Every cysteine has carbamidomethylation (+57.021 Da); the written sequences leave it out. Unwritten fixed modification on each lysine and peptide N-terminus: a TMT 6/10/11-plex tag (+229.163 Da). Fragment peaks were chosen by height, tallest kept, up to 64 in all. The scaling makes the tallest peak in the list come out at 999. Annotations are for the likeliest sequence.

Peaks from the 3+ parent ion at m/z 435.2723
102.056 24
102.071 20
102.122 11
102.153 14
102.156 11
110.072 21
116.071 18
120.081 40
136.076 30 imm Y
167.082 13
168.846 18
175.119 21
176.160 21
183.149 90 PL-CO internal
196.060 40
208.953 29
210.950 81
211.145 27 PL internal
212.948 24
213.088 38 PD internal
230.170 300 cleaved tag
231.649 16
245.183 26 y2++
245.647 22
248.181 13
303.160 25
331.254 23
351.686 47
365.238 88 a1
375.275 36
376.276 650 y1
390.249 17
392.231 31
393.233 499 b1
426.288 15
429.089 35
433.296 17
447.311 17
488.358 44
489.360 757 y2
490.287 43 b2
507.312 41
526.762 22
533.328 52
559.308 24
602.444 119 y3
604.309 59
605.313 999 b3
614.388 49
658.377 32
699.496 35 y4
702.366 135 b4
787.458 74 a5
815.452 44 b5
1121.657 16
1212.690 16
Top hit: YPDPLIK, very strong, 99%
Modifications: only the fixed ones | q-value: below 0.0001 | Precursor neutral mass: 1302.795 Da | Order taken from the database: none

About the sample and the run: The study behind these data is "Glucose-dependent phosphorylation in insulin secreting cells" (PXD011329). The sample was taken from Rattus norvegicus. Sample conditions: strain: INS-1E; material: cell lysate; medium: Krebs-Ringer bicarbonate HEPES buffer; multiplexed conditions: high glucose 16.7 mM and low glucose 2.5 mM at 5, 30 and 60 min. Digest: trypsin. Mass spectrometer used: LTQ Orbitrap Elite.